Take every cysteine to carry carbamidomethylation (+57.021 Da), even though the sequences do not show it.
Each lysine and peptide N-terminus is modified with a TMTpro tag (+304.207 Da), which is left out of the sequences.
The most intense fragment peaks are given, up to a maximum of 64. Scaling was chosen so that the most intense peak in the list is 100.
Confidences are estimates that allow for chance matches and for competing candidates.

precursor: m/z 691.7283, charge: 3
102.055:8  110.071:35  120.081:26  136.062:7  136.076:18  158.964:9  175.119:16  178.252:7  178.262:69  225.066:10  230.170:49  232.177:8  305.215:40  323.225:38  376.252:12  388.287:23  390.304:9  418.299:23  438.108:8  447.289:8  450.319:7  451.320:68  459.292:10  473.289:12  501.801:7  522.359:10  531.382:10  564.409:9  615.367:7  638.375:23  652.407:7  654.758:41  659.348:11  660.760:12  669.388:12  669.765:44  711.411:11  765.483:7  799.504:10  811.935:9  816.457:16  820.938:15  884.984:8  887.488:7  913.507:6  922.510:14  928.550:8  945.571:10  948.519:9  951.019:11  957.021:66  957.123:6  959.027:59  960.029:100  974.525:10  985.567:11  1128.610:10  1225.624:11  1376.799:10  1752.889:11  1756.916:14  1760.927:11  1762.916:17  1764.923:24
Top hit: ILREEGPSAFW(+31.99)K
Conf.: probable
Mods: dioxidation on W11; Elemental formula: C83[13C]14H151N19[15N]4O26; Calculated mass: 2072.1552 Da; Mass error: +3.8 ppm; Matched intensity: 25%; Cleavages seen: 9 of 11; Organism: Mus musculus; Neutral mass: 2072.163 Da
Peak assignments:
102.055 E immonium
120.081 F immonium
305.215 whole tag
390.304 a1
418.299 b1
451.320 y1
473.289 b5++
501.801 b6++
531.382 b2
669.388 y2
799.504 b4-NH3
811.935 b11++
816.457 y3
887.488 y4
928.550 b5-NH3
945.571 b5
974.525 y5
985.567 b6-NH3
1128.610 y7

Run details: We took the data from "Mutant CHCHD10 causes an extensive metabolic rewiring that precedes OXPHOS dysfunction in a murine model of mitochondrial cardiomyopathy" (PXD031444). The sample derives from Mus musculus. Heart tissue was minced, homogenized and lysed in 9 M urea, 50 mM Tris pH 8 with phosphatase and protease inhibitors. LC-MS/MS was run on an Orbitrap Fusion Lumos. Experimental condition: material: heart. Proteins were cut into peptides with trypsin. Run on Orbitrap Fusion Lumos, fragmented with HCD.